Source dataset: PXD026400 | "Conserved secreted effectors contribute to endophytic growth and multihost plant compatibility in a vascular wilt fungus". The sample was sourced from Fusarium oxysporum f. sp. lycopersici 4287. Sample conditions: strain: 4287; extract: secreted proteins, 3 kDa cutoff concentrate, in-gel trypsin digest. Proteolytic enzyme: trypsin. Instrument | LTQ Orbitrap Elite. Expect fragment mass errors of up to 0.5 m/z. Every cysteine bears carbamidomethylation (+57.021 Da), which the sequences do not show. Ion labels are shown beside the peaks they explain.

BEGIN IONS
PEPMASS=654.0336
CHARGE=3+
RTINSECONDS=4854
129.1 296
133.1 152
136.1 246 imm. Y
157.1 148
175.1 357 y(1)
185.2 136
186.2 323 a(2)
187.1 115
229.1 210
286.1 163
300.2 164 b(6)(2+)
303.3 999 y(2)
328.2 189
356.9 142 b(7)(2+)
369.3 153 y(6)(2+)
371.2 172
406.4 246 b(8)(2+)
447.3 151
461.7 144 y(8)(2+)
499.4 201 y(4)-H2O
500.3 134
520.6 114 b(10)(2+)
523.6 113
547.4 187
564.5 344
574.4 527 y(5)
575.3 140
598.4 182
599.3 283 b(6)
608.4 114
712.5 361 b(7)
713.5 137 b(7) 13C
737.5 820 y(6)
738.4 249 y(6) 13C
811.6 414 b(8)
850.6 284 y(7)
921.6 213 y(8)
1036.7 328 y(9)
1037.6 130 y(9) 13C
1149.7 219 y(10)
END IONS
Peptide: NVKDAALVLDAIYGVDKR
Confidence in the match: almost certain
Mods: none
Elemental formula: C87H146N24O27
Theoretical neutral mass: 1959.0789 Da
Intensity explained: 71%
Bonds covered: 10 of 17
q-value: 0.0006
Protein: Amidase domain-containing protein (FOXG_11632, A0A0J9WR52)
Order not shown by the fragments: N1-A6, G14-D16